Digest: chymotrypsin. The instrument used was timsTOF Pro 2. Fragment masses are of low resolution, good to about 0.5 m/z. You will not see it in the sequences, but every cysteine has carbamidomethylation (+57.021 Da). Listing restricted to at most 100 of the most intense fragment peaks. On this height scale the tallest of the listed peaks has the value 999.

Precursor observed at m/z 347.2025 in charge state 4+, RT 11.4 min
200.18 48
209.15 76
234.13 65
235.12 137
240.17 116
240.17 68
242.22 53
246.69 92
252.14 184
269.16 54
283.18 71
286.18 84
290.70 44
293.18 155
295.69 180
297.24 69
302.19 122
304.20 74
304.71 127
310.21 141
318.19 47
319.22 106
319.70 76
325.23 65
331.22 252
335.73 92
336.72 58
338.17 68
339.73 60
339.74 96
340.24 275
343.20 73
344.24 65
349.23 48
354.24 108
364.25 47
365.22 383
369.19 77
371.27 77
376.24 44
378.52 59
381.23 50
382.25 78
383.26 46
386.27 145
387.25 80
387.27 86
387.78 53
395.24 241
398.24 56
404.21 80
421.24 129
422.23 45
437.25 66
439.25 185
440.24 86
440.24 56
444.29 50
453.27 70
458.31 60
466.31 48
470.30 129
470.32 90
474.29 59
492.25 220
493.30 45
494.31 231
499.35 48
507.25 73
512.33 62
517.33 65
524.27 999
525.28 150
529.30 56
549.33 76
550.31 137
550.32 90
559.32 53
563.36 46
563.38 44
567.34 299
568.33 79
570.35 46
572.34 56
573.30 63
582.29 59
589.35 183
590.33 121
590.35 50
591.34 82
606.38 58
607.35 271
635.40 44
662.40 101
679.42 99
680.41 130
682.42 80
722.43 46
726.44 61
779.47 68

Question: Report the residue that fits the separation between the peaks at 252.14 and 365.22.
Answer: It works out to 113.08, which fits leucine or isoleucine (L/I) (residue mass 113.08).

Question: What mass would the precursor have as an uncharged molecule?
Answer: (m/z − 1.00728) × 4 = 1384.781 Da.

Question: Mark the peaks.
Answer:
m/z 310.21: y2 +KY
m/z 439.25: y3 +E
m/z 567.34: y4 +K
m/z 680.41: y5 +I
m/z 779.47: y6 +V
m/z 252.14: b2 +HN
m/z 365.22: b3 +L
m/z 607.35: b5 +KN
m/z 293.18: y2-NH3
m/z 421.24: y3-H2O
m/z 549.33: y4-H2O
m/z 550.31: y4-NH3
m/z 234.13: b2-H2O
m/z 235.12: b2-NH3
m/z 589.35: b5-H2O
m/z 568.33: y4 isotope

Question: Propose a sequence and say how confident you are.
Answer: HNLKNVIKEKY (firm, 99%)

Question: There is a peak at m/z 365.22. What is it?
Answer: m/z 365.22 = b3; the first 3 residues (HNL), charge 1+.

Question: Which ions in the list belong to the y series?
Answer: y2, y3, y4, y5 and y6.

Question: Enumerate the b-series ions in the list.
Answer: b2, b3 and b5.